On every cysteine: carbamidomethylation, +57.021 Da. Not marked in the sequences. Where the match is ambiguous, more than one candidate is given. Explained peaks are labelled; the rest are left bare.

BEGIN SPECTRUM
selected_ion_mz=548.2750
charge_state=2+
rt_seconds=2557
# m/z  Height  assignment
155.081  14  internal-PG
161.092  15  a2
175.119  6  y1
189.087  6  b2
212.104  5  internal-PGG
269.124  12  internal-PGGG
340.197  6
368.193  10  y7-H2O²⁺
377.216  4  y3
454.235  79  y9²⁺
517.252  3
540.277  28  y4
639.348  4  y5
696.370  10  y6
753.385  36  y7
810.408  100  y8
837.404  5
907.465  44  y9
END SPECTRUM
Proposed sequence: TSPGGGVYTTR (0.99)
Mods: none
Chemical formula: C46H74N14O17
Mass error: -0.2 ppm
Explained intensity: 96%
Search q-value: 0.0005
Observed mass: 1094.535 Da
Order not fixed by the main ion series: T1-S2

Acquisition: The digesting enzyme was trypsin. Data acquired on Q Exactive HF.